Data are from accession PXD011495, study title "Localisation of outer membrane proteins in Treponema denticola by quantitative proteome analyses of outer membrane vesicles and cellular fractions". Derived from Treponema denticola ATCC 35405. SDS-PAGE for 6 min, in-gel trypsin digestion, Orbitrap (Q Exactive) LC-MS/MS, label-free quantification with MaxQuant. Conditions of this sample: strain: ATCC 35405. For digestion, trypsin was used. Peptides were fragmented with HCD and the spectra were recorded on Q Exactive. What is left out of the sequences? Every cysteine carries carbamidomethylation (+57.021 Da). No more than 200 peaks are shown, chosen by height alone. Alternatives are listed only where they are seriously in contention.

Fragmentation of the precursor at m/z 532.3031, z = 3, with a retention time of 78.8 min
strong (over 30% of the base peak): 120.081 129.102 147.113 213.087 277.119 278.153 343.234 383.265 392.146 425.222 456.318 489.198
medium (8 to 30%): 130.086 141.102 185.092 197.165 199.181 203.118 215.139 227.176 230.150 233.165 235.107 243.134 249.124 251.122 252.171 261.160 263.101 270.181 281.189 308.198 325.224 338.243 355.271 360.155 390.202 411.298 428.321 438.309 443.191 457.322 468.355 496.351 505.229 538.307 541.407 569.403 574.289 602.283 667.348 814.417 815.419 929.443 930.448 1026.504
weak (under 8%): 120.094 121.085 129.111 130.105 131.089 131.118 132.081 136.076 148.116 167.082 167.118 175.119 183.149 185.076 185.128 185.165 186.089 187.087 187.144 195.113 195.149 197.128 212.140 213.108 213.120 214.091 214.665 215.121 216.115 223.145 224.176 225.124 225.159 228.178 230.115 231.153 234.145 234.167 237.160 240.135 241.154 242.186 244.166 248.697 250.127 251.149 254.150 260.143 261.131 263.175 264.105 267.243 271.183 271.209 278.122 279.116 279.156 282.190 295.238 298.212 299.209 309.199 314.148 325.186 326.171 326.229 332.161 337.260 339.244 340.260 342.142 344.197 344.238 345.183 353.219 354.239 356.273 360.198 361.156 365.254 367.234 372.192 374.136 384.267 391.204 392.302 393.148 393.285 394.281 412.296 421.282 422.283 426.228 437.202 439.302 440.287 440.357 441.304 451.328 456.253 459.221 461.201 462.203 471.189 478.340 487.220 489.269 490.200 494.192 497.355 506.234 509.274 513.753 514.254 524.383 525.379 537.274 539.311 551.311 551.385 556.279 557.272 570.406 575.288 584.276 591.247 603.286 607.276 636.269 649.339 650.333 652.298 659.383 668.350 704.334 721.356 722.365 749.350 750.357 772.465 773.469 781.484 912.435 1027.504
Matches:
1. TKLLIPDFELFMK (confidence 99%)
Formula: C77H123N15O19S
Calculated mass: 1593.8840 Da
Precursor error: +2.1 ppm
Share of listed intensity explained: 56%
Backbone bonds with an ion: 11 of 12
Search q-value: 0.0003
Order not shown by the fragments: T1-K2
Peaks accounted for: [(147.113, "y1"), (278.153, "y2"), (425.222, "y3"), (538.307, "y4"), (667.348, "y5"), (814.417, "y6"), (929.443, "y7"), (1026.504, "y8"), (513.753, "y8 2+"), (230.150, "b2"), (343.234, "b3"), (456.318, "b4"), (569.403, "b5"), (781.484, "b7"), (659.383, "b11 2+"), (129.102, "y1-H2O"), (130.086, "y1-NH3"), (260.143, "y2-H2O"), (649.339, "y5-H2O"), (212.140, "b2-H2O"), (213.120, "b2-NH3"), (325.224, "b3-H2O"), (438.309, "b4-H2O"), (428.321, "a4"), (541.407, "a5"), (326.171, "internal-IPD"), (340.260, "internal-LLI"), (355.271, "internal-KLL"), (360.155, "internal-PDF"), (372.192, "internal-FEL-H2O"), (374.136, "internal-DFE-H2O"), (390.202, "internal-FEL"), (392.146, "internal-DFE"), (468.355, "internal-KLLI"), (489.198, "internal-PDFE"), (505.229, "internal-DFEL"), (537.274, "internal-FELF"), (602.283, "internal-PDFEL"), (749.350, "internal-PDFELF"), (120.081, "immonium F"), (121.085, "immonium F isotope"), (130.105, "y1-H2O isotope"), (131.089, "y1-NH3 isotope"), (148.116, "y1 isotope"), (231.153, "b2 isotope"), (279.156, "y2 isotope"), (326.229, "b3-H2O isotope"), (344.238, "b3 isotope"), (356.273, "internal-KLL isotope"), (361.156, "internal-PDF isotope"), (391.204, "internal-FEL isotope"), (393.148, "internal-DFE isotope"), (426.228, "y3 isotope"), (457.322, "b4 isotope"), (490.200, "internal-PDFE isotope"), (506.234, "internal-DFEL isotope"), (514.254, "y8 2+ isotope"), (539.311, "y4 isotope"), (570.406, "b5 isotope"), (603.286, "internal-PDFEL isotope"), (668.350, "y5 isotope"), (750.357, "internal-PDFELF isotope"), (815.419, "y6 isotope"), (930.448, "y7 isotope"), (1027.504, "y8 isotope")]